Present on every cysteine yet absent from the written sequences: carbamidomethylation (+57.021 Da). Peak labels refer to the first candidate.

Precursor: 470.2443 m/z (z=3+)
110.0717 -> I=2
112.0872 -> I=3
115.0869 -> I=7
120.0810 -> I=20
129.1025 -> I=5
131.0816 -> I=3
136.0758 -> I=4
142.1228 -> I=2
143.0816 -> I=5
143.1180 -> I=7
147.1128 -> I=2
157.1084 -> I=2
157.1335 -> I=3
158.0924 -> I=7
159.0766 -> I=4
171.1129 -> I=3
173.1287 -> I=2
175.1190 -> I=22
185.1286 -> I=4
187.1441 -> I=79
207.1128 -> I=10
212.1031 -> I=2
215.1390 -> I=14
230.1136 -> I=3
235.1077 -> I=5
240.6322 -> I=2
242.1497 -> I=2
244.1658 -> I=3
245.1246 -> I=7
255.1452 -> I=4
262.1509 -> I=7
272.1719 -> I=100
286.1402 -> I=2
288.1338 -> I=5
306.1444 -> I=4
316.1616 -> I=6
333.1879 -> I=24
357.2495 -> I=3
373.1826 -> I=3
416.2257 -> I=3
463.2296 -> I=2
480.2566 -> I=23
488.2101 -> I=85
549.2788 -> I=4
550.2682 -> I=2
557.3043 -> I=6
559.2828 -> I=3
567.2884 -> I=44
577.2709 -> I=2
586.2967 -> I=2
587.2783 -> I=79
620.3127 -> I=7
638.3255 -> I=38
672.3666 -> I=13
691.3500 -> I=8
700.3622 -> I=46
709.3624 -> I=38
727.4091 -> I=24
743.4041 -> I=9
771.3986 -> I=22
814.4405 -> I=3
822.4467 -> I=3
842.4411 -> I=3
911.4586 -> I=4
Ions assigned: 175.1190: y1 +R, 262.1509: y2 +S, 333.1879: y3 +A, 480.2566: y4 +F, 240.6322: y4²⁺, 567.2884: y5 +S, 638.3255: y6 +A, 709.3624: y7 +A, 822.4467: y8 +L, 373.1826: b3 +RSE, 488.2101: b4 +D, 587.2783: b5 +V, 700.3622: b6 +L, 771.3986: b7 +A, 842.4411: b8 +A, 157.1084: y1-H2O, 158.0924: y1-NH3, 245.1246: y2-NH3, 316.1616: y3-NH3, 463.2296: y4-NH3, 549.2788: y5-H2O, 620.3127: y6-H2O, 691.3500: y7-H2O, 911.4586: b9-H2O, 559.2828: a5, 672.3666: a6, 743.4041: a7, 814.4405: a8, 115.0869: internal-AA-CO, 131.0816: internal-AS-CO, 143.0816: internal-AA, 157.1335: internal-LA-CO, 159.0766: internal-AS, 185.1286: internal-LA, 207.1128: internal-SF-CO, 212.1031: internal-AAS-H2O, 230.1136: internal-AAS, 235.1077: internal-SF, 288.1338: internal-ASF-H2O, 306.1444: internal-ASF, 112.0872: Imm-R-NH3, 120.0810: Imm-F
Ranking:
  RSEDVLAASFASR [high]
Mods: none
Chemical formula: C59H97N19O21
Monoisotopic mass: 1407.7106 Da
Precursor mass error: +0.3 ppm
Explained intensity: 68%
Cleavages seen: 10 of 12
Residues whose order the peaks leave open: R1-E3

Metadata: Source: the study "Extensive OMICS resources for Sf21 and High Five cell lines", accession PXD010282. Species in the dataset: Spodoptera frugiperda and Trichoplusia ni. Conditions of this sample: strain: Sf21; material: cells; extract: tryptic peptides, high pH reversed-phase prefractionated; method: MaxQuant Andromeda peak list, HCD FTMS. Proteolysis: trypsin. Note that fragments of known charge are reported as if singly charged.